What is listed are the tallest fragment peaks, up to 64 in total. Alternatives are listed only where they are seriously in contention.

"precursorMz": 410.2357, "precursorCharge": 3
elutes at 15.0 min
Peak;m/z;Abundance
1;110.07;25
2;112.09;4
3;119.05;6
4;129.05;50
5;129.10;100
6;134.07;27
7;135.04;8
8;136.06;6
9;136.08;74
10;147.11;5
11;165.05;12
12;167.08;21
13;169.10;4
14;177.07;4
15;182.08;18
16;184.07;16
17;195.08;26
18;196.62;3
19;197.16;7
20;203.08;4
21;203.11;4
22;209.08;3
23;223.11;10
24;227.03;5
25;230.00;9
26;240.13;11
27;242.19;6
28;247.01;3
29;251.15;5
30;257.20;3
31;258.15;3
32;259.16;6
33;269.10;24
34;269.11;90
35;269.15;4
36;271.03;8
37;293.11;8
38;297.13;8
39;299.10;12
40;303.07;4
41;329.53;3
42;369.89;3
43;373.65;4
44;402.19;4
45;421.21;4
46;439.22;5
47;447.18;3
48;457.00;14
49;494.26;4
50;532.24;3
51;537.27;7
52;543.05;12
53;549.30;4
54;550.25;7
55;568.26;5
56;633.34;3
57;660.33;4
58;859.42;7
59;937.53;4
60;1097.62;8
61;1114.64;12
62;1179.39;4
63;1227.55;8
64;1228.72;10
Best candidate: KLKKYEKEY
Match probability: 0.99
Molecular formula: C58H93N13O16
Monoisotopic mass: 1227.6863 Da
Bonds covered: 5 of 8
Stretches of unproven order: K1-L2, K4-Y5, K7-E8
Annotation: y1 182.08, y3 439.22, y4 568.26, y6 859.42, y7(2+) 494.26, b2 242.19, y2-18 293.11, y3-18 421.21, y4-18 550.25, immonium Y 136.08

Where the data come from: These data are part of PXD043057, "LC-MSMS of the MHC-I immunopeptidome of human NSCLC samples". In terms of species, the sample is from Homo sapiens. The sample: material: lung tumor tissue; clinical group: non-small cell lung carcinoma; extract: MHC class I immunoprecipitation (W6/32), eluted peptides. The workflow contained no protease digestion step. Data acquired on orbitrap.